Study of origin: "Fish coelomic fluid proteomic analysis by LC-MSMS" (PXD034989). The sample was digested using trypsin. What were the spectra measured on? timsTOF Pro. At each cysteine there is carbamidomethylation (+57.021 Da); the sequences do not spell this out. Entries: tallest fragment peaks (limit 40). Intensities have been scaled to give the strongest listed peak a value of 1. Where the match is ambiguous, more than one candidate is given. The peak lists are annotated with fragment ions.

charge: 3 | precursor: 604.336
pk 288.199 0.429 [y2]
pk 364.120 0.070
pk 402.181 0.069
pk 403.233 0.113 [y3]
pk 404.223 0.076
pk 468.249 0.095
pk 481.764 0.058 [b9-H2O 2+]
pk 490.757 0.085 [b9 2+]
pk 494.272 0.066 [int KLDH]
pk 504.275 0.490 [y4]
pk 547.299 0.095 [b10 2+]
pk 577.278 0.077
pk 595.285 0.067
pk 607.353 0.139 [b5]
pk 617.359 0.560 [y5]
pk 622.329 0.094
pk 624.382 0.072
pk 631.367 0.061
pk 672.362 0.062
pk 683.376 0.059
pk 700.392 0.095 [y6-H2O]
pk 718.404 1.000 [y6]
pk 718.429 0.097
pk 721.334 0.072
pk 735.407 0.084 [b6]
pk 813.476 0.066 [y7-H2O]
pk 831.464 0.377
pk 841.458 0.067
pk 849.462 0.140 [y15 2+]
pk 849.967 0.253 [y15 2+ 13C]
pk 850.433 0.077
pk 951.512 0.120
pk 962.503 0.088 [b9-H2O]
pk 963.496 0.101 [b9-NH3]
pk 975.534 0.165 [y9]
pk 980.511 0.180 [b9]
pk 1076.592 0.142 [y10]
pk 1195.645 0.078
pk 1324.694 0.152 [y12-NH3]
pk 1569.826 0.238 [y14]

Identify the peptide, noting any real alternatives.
{"LKLDHQTGSLTITDIR": "almost certain, 99%"}

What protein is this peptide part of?
Uncharacterized protein LOC113091747 (LOC113091747, A0A6P6NWR7, Carassius auratus), residues 301 to 316 (shared; other genes: 8).

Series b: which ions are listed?
b5, b6, b9 and b10.

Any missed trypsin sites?
Yes, 1: after K2.

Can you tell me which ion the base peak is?
The peak at m/z 718.404 is the ion y6, which here means the last 6 residues (TITDIR), charge 1+.